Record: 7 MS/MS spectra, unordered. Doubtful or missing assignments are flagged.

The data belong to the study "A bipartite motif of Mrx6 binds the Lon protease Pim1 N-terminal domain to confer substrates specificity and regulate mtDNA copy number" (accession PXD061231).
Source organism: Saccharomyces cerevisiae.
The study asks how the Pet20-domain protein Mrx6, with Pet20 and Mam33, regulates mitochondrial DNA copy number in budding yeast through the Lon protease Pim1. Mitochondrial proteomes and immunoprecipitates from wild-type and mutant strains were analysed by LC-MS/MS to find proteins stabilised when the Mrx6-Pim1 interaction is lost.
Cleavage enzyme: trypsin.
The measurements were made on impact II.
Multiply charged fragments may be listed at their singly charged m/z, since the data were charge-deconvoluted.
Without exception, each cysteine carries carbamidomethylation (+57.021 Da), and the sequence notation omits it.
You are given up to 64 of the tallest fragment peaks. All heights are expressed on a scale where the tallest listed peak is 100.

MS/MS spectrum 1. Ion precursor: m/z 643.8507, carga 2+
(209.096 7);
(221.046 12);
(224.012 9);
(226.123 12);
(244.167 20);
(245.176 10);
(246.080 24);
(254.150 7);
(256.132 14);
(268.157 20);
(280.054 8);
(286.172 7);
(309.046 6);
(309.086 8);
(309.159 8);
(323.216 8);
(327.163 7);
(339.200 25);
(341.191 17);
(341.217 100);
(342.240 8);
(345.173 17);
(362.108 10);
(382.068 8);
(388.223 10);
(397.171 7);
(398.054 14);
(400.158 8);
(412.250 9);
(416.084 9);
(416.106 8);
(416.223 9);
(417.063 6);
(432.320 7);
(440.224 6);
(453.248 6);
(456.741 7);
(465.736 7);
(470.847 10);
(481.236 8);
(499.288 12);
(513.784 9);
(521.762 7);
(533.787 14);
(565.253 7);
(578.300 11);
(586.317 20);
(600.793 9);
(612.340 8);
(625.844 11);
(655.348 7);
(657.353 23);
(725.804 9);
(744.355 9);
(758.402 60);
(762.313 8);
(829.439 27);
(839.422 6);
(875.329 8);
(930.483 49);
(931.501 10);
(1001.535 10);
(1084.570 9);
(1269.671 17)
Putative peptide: LATATATASSAPPK
Chance of being right: 99%
Annotation: 244.17 [y2], 286.17 [b3], 339.20 [b4-H2O], 341.22 [y3], 345.17 [internal ATAT], 412.25 [y4], 456.74 [y10-H2O++], 499.29 [y5], 578.30 [y13-H2O++], 586.32 [y6], 612.34 [b7-H2O], 657.35 [y7], 758.40 [y8], 829.44 [y9], 930.48 [y10], 1001.54 [y11], 1084.57 [y12-H2O]

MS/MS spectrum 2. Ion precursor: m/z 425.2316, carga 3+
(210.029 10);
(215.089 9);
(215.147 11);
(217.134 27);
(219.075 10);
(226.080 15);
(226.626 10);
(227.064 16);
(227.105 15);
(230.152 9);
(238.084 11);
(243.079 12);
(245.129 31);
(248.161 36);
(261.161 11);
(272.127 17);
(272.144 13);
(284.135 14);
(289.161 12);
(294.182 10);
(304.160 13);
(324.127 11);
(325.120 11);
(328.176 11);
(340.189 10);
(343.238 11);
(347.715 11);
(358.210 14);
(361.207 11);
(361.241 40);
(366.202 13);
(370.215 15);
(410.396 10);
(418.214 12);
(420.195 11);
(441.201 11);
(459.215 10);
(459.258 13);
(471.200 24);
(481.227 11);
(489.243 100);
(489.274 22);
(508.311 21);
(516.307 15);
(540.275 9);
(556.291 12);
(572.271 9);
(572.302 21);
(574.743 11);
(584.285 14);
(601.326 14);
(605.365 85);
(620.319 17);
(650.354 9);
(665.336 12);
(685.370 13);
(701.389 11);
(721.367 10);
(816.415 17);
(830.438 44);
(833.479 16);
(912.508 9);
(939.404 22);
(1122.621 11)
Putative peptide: NTLKDLVGQER via the M+1 peak
Chance of being right: 30%
Other possibilities: something else, probability 70%
Annotation: 245.13 [y4++], 304.16 [y2], 489.24 [y4], 572.30 [b5], 701.39 [y6], 816.42 [y7]

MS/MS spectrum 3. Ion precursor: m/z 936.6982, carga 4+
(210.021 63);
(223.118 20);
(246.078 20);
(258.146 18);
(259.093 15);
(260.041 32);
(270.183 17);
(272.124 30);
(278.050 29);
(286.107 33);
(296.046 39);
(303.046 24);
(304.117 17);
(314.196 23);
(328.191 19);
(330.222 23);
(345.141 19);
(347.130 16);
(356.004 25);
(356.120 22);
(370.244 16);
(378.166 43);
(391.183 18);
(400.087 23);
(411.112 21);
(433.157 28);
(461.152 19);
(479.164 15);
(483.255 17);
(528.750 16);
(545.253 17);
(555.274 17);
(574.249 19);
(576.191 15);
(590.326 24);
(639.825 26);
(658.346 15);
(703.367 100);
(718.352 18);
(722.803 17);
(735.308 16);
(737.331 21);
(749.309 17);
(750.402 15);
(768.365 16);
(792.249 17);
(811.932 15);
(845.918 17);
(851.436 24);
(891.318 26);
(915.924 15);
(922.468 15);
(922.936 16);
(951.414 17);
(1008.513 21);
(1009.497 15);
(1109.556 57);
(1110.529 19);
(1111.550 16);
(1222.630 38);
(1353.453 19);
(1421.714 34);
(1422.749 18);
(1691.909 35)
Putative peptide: N(+0.98)SEEDTDVITDKNDVYDVGVLAQITSAFPSKDEK
Chance of being right: 85%
Other possibilities: something else, probability 15%
Annotation: 258.15 [y2-H2O], 270.18 [internal GVL], 272.12 [internal DVG], 304.12 [a3], 378.17 [internal DVY], 391.18 [y3], 433.16 [a4], 461.15 [b4], 555.27 [y10++], 703.37 [y6], 722.80 [b13-H2O++], 792.25 [b7], 891.32 [b8], 1008.51 [y9], 1109.56 [y10], 1222.63 [y11], 1421.71 [y13]

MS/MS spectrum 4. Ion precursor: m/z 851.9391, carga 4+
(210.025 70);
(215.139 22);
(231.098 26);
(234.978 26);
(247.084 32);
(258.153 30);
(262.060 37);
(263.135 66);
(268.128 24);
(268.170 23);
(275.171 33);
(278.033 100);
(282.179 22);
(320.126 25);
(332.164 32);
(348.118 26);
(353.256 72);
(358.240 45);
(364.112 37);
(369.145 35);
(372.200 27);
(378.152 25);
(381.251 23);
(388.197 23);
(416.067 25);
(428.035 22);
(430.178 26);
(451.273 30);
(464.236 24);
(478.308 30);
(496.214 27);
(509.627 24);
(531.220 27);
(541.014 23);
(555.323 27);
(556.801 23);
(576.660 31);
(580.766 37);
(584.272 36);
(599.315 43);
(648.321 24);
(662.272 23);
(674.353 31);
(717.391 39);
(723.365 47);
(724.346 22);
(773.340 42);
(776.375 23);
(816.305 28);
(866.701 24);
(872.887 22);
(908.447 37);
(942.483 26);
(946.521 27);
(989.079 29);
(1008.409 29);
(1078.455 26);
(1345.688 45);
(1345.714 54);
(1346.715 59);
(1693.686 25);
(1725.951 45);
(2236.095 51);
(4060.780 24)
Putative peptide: NGNKPDFMSSVIWTTPLGLPIVQPYREESK via the M+1 peak
Chance of being right: 60%
Other possibilities: something else, probability 40%
Annotation: 496.21 [b9++], 531.22 [b10-NH3++], 580.77 [b11-NH3++], 648.32 [y5], 908.45 [y7], 1078.46 [b10], 1345.71 [y11], 1346.72 [y11 isotope], 1725.95 [y15]

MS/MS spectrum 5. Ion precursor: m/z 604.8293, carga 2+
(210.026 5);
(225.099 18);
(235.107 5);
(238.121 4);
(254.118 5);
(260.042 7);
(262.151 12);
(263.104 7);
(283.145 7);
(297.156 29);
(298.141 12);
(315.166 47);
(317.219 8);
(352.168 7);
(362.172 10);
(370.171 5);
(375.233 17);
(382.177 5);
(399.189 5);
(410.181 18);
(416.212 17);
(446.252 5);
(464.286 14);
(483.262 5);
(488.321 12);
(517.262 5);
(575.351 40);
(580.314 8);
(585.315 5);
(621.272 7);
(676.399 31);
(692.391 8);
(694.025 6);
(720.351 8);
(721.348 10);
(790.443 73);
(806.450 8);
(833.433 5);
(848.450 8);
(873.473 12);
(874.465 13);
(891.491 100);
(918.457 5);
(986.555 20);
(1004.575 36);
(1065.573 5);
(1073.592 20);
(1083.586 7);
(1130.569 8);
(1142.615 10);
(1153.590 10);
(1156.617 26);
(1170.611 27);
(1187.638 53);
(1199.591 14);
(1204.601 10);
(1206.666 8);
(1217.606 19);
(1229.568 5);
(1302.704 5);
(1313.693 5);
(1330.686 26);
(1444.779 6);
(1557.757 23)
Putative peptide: NSLTNTSILSR via the M+3 peak
Chance of being right: 99%
Annotation: 262.15 [y2], 297.16 [b3-H2O], 298.14 [b3-NH3], 315.17 [b3], 375.23 [y3], 399.19 [b4-NH3], 416.21 [b4], 446.25 [y8++], 488.32 [y4], 575.35 [y5], 676.40 [y6], 790.44 [y7], 873.47 [y8-H2O], 874.47 [y8-NH3], 891.49 [y8], 986.56 [y9-H2O], 1004.58 [y9], 1073.59 [y10-H2O]

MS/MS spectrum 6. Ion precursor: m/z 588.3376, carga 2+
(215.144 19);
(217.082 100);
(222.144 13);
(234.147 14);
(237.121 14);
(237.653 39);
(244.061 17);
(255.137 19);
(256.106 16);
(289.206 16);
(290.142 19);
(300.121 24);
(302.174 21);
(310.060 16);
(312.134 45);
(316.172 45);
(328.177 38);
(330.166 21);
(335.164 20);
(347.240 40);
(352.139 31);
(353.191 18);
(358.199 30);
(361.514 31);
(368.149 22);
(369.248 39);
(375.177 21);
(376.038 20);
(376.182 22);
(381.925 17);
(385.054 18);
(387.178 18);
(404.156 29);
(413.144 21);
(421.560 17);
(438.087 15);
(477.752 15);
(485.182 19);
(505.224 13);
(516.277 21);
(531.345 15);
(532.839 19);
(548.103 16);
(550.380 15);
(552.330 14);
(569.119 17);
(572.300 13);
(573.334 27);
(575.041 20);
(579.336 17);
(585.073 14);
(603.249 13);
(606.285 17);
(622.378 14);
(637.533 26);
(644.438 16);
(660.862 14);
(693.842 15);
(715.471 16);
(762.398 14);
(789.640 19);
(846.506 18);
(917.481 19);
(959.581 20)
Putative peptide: SELMAILALSK
Chance of being right: 99%
Annotation: 217.08 [b2], 234.15 [y2], 302.17 [a3], 330.17 [b3], 531.35 [y5], 579.34 [precursor-H2O++], 644.44 [y6], 715.47 [y7], 846.51 [y8], 959.58 [y9]

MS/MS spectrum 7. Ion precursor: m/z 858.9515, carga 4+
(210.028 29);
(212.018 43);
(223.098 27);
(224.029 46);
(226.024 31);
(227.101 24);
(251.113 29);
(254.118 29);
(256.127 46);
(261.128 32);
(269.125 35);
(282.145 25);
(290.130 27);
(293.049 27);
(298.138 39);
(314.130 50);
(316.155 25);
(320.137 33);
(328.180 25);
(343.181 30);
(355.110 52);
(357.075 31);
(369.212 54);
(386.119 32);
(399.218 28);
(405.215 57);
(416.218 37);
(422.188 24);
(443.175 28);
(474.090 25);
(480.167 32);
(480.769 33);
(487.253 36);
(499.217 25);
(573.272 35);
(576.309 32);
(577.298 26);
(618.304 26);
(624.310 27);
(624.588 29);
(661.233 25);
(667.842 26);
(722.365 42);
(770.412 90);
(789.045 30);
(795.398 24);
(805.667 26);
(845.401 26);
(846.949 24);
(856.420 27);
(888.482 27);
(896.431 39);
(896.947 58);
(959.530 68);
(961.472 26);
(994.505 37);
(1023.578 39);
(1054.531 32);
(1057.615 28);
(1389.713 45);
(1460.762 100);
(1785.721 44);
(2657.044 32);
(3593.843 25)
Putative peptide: SSTRPFLVAPSIANSITTEAPAINHSPELANAR
Chance of being right: 60%
Other possibilities: something else, probability 40%
Annotation: 256.13 [internal APS], 298.14 [internal EAP], 328.18 [y6-H2O++], 369.21 [internal APSI], 722.37 [y14-NH3++], 770.41 [y7], 795.40 [y15++], 888.48 [b8], 959.53 [b9], 994.51 [y9], 1389.71 [y13], 1460.76 [y14]